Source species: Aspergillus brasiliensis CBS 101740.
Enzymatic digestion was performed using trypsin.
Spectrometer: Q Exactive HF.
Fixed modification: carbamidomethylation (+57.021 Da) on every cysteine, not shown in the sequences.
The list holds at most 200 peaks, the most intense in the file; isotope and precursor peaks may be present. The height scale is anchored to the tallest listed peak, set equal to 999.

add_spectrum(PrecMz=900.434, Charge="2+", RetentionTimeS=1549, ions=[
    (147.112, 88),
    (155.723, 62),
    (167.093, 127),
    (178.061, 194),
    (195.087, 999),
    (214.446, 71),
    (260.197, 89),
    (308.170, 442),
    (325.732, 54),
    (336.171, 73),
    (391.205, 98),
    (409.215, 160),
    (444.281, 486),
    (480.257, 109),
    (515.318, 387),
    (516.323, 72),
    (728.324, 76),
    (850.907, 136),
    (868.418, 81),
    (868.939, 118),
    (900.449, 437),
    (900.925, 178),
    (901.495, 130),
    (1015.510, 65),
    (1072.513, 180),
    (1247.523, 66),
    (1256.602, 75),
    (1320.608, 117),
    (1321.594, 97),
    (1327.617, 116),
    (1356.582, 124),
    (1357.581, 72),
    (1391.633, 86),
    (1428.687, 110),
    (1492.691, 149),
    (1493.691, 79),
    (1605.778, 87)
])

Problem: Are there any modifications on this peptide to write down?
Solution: Yes, as follows: oxidation on M6.

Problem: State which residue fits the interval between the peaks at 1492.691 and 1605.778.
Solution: For a gap of 113.087, the match is leucine or isoleucine (L/I), with residue mass 113.084.

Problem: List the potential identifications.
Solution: GHLTAM(+15.99)TGDGVNDAPSLK
Confidence: very strong, 99%

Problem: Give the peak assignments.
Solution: 147.112 is y1, 167.093 is a2, 195.087 is b2, 260.197 is y2, 308.170 is b3, 391.205 is b4-18, 409.215 is b4, 444.281 is y4, 480.257 is b5, 515.318 is y5, 516.323 is y5 13C, 1015.510 is y10, 1072.513 is y11, 1256.602 is y13-64, 1320.608 is y13, 1356.582 is b14, 1357.581 is b14 13C, 1391.633 is y14, 1428.687 is y15-64, 1492.691 is y15, 1493.691 is y15 13C, 1605.778 is y16

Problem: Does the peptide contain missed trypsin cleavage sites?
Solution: No missed sites.

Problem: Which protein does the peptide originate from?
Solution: Plasma membrane ATPase (ASPBRDRAFT_131155, A0A1L9UCL1), residues 697 to 714; number of other genes with the same peptide: 2.

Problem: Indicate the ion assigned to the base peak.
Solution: The ion b2 accounts for m/z 195.087: the first 2 residues (GH), charge 1+.